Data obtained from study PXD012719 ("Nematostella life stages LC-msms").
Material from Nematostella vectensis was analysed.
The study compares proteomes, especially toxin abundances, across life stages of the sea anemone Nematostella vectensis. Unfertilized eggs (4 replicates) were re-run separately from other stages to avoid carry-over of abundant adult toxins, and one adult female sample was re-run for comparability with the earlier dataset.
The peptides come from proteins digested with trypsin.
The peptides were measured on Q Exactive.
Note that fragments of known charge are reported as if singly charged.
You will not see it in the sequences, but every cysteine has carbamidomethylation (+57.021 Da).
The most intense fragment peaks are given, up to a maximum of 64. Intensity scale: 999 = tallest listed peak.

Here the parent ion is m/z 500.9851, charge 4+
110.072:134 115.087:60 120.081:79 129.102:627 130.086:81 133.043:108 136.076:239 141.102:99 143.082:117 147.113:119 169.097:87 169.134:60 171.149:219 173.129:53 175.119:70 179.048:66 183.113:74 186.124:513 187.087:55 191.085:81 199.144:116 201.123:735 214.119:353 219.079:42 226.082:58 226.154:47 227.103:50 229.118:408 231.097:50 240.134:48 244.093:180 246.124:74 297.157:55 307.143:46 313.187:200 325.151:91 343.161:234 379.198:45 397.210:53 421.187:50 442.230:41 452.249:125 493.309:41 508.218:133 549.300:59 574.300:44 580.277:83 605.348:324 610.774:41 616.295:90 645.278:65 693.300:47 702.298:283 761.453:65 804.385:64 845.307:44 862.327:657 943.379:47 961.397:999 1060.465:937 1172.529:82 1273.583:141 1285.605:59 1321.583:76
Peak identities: {"175.119": "y1", "804.385": "y6", "610.774": "y10++", "1321.583": "y11", "226.154": "b2", "452.249": "b4", "549.300": "b5"}
Match: KPPEPMTEESAEEKDQR
Probability correct: 0.90
Modifications: none
Matched intensity: 5%
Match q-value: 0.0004
Taxon: Nematostella vectensis
Precursor neutral mass: 1999.911 Da